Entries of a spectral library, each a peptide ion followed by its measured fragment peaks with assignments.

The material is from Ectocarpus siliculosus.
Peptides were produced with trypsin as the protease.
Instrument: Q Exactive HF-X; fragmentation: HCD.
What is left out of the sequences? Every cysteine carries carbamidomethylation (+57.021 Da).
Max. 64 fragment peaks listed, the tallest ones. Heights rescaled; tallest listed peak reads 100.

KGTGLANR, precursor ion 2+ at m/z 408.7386
peak 70.066 I=15
peak 72.082 I=10
peak 74.061 I=5 = immonium T
peak 84.045 I=7
peak 84.082 I=100 = immonium K-NH3
peak 86.097 I=7 = immonium L/I
peak 101.071 I=5
peak 101.108 I=9 = a1
peak 102.055 I=6
peak 110.072 I=11
peak 112.088 I=9 = immonium R-NH3
peak 115.087 I=6
peak 116.071 I=4
peak 119.082 I=3
peak 120.081 I=8
peak 129.103 I=82
peak 130.087 I=13
peak 136.076 I=4
peak 141.102 I=4
peak 147.113 I=36
peak 155.081 I=3
peak 157.134 I=7
peak 158.093 I=13 = y1-NH3
peak 159.113 I=8
peak 169.097 I=8 = b2-NH3
peak 173.092 I=3
peak 175.120 I=96 = y1
peak 181.097 I=4
peak 186.125 I=14 = b2
peak 187.109 I=3
peak 207.114 I=5
peak 230.114 I=4
peak 234.123 I=13
peak 234.148 I=3
peak 235.107 I=11
peak 244.166 I=6
peak 245.125 I=19
peak 245.169 I=6
peak 262.120 I=5
peak 262.151 I=3
peak 272.172 I=4
peak 294.023 I=3
peak 294.182 I=8
peak 295.018 I=5
peak 302.278 I=6
peak 335.687 I=4 = y7-H2O 2+
peak 337.153 I=3
peak 344.169 I=5
peak 360.201 I=10 = y3
peak 373.196 I=3
peak 374.182 I=11
peak 379.209 I=4
peak 390.727 I=3
peak 391.210 I=35
peak 391.719 I=3
peak 392.194 I=23
peak 399.210 I=9
peak 399.737 I=21 = precursor-H2O 2+
peak 400.228 I=31 = precursor-NH3 2+
peak 530.304 I=12 = y5
peak 613.342 I=3 = y6-H2O
peak 631.357 I=12 = y6
peak 670.362 I=4 = y7-H2O
peak 688.376 I=29 = y7
Confidence: confident, 99%

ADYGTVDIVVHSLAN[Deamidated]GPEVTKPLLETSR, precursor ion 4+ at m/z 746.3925
peak 211.144 I=15
peak 214.118 I=19
peak 215.139 I=7
peak 218.150 I=14
peak 229.093 I=10
peak 230.150 I=10
peak 245.128 I=13 = y2-NH3
peak 251.102 I=10
peak 304.128 I=7
peak 322.139 I=6 = a3
peak 328.187 I=9 = VDI internal
peak 342.177 I=11
peak 343.163 I=8
peak 358.212 I=25
peak 430.301 I=7
peak 471.295 I=7
peak 472.289 I=17 = y8 2+
peak 500.212 I=11
peak 605.323 I=6 = y5
peak 616.267 I=9
peak 641.384 I=17
peak 650.679 I=7 = y18 3+
peak 673.412 I=7
peak 685.391 I=7 = y12 2+
peak 689.413 I=19
peak 689.911 I=100
peak 695.365 I=7
peak 713.897 I=26 = y13 2+
peak 737.440 I=8
peak 763.335 I=7
peak 792.762 I=12 = y22 3+
peak 793.098 I=23 = y22 3+ iso1
peak 803.405 I=8
peak 806.930 I=13 = y15 2+
peak 815.461 I=81 = y7
peak 817.483 I=10
peak 825.784 I=8 = y23 3+
peak 859.388 I=45
peak 859.793 I=10
peak 863.477 I=9 = y16 2+
peak 863.963 I=8
peak 872.486 I=9
peak 873.517 I=11
peak 874.558 I=13
peak 878.484 I=18 = y25 3+
peak 898.977 I=7
peak 906.989 I=19 = y17 2+
peak 908.471 I=8
peak 931.464 I=7
peak 932.826 I=7 = y26 3+
peak 943.558 I=9 = y8
peak 975.519 I=31 = y18 2+
peak 1020.615 I=20
peak 1021.610 I=32
peak 1022.601 I=8
peak 1025.054 I=15 = y19 2+
peak 1044.610 I=18 = y9
peak 1074.586 I=11 = y20 2+
peak 1134.722 I=14
peak 1207.624 I=8
peak 1274.755 I=10
peak 1281.773 I=21
peak 1282.753 I=8
peak 1426.772 I=7 = y13
Confidence: confident, 98%

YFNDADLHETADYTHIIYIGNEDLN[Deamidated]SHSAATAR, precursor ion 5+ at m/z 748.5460
peak 261.159 I=7
peak 277.154 I=10 = IY internal
peak 283.143 I=100 = a2
peak 311.138 I=22 = b2
peak 357.184 I=8 = y7 2+
peak 400.703 I=12 = y8 2+
peak 416.140 I=12 = NDAD internal
peak 418.240 I=7 = y4
peak 489.278 I=12 = y5
peak 514.758 I=10 = y10 2+
peak 576.309 I=33 = y6
peak 668.320 I=13
peak 693.813 I=7 = y13 2+
peak 695.009 I=7 = y19 3+
peak 713.369 I=15 = y7
peak 717.382 I=7
peak 722.322 I=34 = y14 2+
peak 728.302 I=8
peak 733.298 I=9
peak 742.305 I=25
peak 754.360 I=8
peak 778.868 I=25 = y15 2+
peak 783.380 I=8 = y8-NH3
peak 798.850 I=17
peak 800.391 I=19
peak 800.877 I=8
peak 815.842 I=8
peak 816.333 I=8
peak 853.391 I=8
peak 853.641 I=10
peak 853.890 I=14
peak 855.386 I=11
peak 857.893 I=27
peak 858.141 I=46
peak 858.392 I=47
peak 860.399 I=43 = y16 2+
peak 872.381 I=9
peak 879.087 I=9
peak 880.433 I=8
peak 890.404 I=7
peak 890.654 I=7
peak 894.660 I=12
peak 894.909 I=23
peak 895.158 I=25
peak 908.433 I=9 = y17-NH3 2+
peak 915.429 I=22 = y9
peak 916.941 I=40 = y17 2+
peak 921.766 I=7 = y25 3+
peak 929.423 I=9
peak 936.931 I=7
peak 937.423 I=10
peak 949.506 I=8
peak 950.509 I=11
peak 967.450 I=8 = y26 3+
peak 973.479 I=11 = y18 2+
peak 1028.511 I=10 = y10
peak 1033.581 I=7
peak 1143.538 I=10 = y11
peak 1234.636 I=7
peak 1235.632 I=13
peak 1328.534 I=7
peak 1335.645 I=7
peak 1346.551 I=8
peak 1443.647 I=12 = y14
Confidence: confident, 99%

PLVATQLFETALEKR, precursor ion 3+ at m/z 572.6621
peak 120.081 I=100 = immonium F
peak 123.117 I=36
peak 129.102 I=28
peak 136.076 I=33
peak 143.094 I=21
peak 143.118 I=11 = VA-CO internal
peak 145.050 I=11
peak 147.113 I=15
peak 157.134 I=8
peak 159.092 I=11
peak 171.113 I=13 = VA internal
peak 173.092 I=9 = AT internal
peak 173.129 I=8
peak 175.119 I=40 = y1
peak 183.149 I=84 = a2
peak 184.134 I=11
peak 185.165 I=12 = LV-CO internal
peak 187.072 I=12
peak 187.108 I=11
peak 197.129 I=8
peak 199.180 I=16
peak 201.124 I=17
peak 202.107 I=68
peak 211.144 I=61 = b2
peak 213.160 I=7 = LV internal
peak 215.109 I=8
peak 216.098 I=11
peak 216.123 I=12
peak 227.176 I=15
peak 230.113 I=18 = TQ internal
peak 233.165 I=9
peak 244.166 I=13
peak 245.150 I=12
peak 277.119 I=8 = FE internal
peak 283.141 I=11 = ATQ-H2O internal
peak 284.187 I=20
peak 284.684 I=23
peak 296.677 I=8
peak 301.151 I=10 = ATQ internal
peak 303.214 I=23 = y2
peak 310.213 I=17 = b3
peak 325.723 I=9
peak 381.249 I=11 = b4
peak 384.736 I=9
peak 414.238 I=9 = ATQL internal
peak 432.257 I=13 = y3
peak 464.287 I=8 = b5-H2O
peak 485.287 I=21
peak 545.341 I=23 = y4
peak 567.365 I=10
peak 592.349 I=10 = b6-H2O
peak 609.332 I=8 = y10-NH3 2+
peak 610.356 I=28 = b6
peak 616.381 I=23 = y5
peak 668.362 I=13 = y11 2+
peak 703.885 I=14 = y12 2+
peak 717.426 I=53 = y6
peak 723.442 I=16 = b7
peak 753.420 I=19 = y13 2+
peak 828.456 I=9 = y7-H2O
peak 829.440 I=8 = y7-NH3
peak 846.468 I=60 = y7
peak 993.535 I=61 = y8
peak 1106.619 I=20 = y9
Confidence: confident, 99%